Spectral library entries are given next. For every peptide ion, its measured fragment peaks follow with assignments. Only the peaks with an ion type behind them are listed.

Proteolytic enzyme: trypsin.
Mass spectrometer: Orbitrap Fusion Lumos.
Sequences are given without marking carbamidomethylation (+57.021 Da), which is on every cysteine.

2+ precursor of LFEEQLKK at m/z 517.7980
> 120.081 477 <Imm-F>
> 129.102 1000 <y1-H2O>
> 130.086 99 <y1-NH3>
> 147.113 167 <y1>
> 233.164 747 <a2>
> 261.159 174 <b2>
> 275.208 134 <y2>
> 378.715 52 <y6-H2O++>
> 388.291 73 <y3>
> 534.218 54 <internal-FEEQ>
> 645.395 190 <y5>
> 647.303 74 <b5>
> 756.431 109 <y6-H2O>
> 774.434 944 <y6>
> 921.502 930 <y7>
Conf.: 0.98

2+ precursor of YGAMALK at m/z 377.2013
> 104.053 54 <Imm-M>
> 129.102 94 <y1-H2O>
> 130.086 63 <y1-NH3>
> 136.076 1000 <Imm-Y>
> 147.113 115 <y1>
> 193.097 40 <a2>
> 203.084 47 <b2-H2O>
> 221.090 50 <b2>
> 242.185 11 <y2-H2O>
> 260.106 140 <internal-GAM>
> 260.196 109 <y2>
> 274.121 50 <b3-H2O>
> 292.129 25 <b3>
> 331.143 164 <internal-GAMA>
> 331.233 94 <y3>
> 462.276 37 <y4>
> 533.309 35 <y5>
> 590.331 203 <y6>
Conf.: 0.99